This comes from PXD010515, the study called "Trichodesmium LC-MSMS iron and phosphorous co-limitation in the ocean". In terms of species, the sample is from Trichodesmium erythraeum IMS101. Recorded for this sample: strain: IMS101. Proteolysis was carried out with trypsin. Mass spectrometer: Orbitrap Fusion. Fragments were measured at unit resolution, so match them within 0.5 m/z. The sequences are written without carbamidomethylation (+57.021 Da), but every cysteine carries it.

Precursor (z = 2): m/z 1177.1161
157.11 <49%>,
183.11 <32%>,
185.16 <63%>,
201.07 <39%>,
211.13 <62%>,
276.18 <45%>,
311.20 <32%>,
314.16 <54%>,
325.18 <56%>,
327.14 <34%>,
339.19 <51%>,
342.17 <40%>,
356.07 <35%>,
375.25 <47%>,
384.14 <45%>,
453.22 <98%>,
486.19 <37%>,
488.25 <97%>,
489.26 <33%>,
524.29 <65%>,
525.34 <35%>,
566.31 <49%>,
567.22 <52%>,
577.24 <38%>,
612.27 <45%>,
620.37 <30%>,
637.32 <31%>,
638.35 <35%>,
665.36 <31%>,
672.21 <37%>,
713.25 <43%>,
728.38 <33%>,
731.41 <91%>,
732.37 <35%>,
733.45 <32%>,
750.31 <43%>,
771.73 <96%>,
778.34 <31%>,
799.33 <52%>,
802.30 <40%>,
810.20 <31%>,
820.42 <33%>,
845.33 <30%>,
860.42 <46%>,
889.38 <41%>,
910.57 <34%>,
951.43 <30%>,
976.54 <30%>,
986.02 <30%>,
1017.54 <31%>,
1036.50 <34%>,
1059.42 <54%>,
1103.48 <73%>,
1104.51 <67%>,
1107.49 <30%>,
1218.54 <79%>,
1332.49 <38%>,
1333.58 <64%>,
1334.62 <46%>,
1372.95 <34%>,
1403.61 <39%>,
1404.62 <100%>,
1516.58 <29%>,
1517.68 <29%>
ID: ALEAPLNQIANN[+0.9840]SGVEGSVIVEK
Conf.: 65%
Next best: ALEAPLNQIAN[+0.9840]NSGVEGSVIVEK - 5%
Ion assignments (best match):
157.11	a2
185.16	b2
276.18	y2
314.16	b3
375.25	y3
488.25	y4
489.26	y4 13C
731.41	y7
732.37	y7 13C
820.42	b8-NH3
860.42	y8
1103.48	y11
1107.49	a11
1218.54	y12
1403.61	y14
1516.58	y15
1517.68	y15 13C